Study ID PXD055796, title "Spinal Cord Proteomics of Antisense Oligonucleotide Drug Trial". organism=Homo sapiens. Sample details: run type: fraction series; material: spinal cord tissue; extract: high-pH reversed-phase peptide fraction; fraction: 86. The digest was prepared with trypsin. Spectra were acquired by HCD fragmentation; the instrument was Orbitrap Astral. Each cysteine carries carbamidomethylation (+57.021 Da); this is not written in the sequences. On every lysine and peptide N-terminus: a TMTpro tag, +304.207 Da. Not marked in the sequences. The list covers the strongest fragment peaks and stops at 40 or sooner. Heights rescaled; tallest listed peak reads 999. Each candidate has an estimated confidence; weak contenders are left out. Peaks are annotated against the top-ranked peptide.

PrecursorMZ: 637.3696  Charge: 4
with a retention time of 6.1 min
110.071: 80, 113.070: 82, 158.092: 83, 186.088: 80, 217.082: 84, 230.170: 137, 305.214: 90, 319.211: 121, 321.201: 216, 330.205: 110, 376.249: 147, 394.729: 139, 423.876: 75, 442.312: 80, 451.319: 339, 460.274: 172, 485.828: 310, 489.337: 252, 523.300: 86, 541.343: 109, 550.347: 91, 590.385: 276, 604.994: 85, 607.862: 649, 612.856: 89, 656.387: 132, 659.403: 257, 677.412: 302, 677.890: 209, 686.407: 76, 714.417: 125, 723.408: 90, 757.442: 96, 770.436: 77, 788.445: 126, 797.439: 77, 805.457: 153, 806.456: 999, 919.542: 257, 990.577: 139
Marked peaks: 451.32 y1 +K | 442.31 y2^2 +K | 485.83 y3^2 +S | 550.35 y4^2 +E | 607.86 y5^2 +D | 686.41 y6^2 +R(cit) | 376.25 b1 +A | 489.34 b2 +L | 590.39 b3 +T | 677.41 b4 +S | 806.46 b5 +E | 919.54 b6 +L | 990.58 b7 +A | 541.34 y4-H2O^2 | 677.89 y6-NH3^2 | 770.44 y8-NH3^2 | 805.46 y9-H2O^2 | 659.40 b4-H2O | 788.45 b5-H2O | 158.09 internal-AN-CO | 186.09 internal-AN | 217.08 internal-SE | 305.21 tag ion
Peptide call: ALTSELANAR(cit)DESKK [high]
Theoretical neutral mass: 2545.4533 Da | Precursor mass error: -1.6 ppm | Intensity explained: 73% | Backbone bonds with an ion: 13 of 14 | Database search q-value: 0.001 | Order taken from the database: N8-A9